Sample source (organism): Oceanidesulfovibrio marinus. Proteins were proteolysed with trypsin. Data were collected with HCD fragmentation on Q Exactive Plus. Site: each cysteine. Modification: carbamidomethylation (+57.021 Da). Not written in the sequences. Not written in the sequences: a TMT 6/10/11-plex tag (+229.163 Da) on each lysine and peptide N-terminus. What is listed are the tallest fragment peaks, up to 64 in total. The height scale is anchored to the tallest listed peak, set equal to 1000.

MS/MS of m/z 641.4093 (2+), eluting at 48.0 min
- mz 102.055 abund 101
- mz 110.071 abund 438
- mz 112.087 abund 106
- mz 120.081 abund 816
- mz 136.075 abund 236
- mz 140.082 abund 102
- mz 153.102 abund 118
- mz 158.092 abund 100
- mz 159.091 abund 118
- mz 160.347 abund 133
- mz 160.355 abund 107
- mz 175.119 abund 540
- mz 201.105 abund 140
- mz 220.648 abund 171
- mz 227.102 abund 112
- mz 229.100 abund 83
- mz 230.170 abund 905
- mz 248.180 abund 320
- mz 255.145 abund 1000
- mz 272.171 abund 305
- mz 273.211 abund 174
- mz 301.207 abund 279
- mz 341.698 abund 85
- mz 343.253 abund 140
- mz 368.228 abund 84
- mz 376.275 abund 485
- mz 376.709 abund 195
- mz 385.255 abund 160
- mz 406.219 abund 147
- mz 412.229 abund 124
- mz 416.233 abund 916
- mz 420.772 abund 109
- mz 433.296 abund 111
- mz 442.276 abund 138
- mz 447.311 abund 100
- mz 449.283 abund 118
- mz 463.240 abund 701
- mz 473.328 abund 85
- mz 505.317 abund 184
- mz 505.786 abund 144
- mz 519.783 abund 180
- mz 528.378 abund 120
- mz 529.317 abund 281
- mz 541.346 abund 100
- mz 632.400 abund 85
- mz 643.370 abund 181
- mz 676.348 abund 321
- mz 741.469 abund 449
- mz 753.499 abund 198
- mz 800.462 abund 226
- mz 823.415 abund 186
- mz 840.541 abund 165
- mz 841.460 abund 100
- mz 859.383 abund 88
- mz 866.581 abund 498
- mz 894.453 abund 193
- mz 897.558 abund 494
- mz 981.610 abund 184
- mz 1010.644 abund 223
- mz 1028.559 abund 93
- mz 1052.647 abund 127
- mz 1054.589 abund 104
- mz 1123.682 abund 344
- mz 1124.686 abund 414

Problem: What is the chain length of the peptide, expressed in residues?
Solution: 10 amino acid residues.

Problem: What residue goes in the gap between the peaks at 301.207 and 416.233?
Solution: Measured gap 115.026 versus residue mass 115.027: a match to aspartate (D).

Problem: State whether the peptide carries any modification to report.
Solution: No modifications to list.

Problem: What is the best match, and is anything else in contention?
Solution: ADILVVGLPR (very strong)

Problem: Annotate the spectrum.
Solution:
112.087: immonium R-NH3
158.092: y1-NH3
175.119: y1
230.170: cleaved tag
255.145: y2-NH3
272.171: y2
273.211: a1
301.207: b1
368.228: y3-NH3
385.255: y3
416.233: b2
442.276: y4
529.317: b3
541.346: y5
632.400: parent-H2O(2+)
741.469: b5
753.499: y7
840.541: b6
866.581: y8
897.558: b7
981.610: y9
1010.644: b8

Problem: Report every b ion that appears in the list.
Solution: b1, b2, b3, b5, b6, b7 and b8.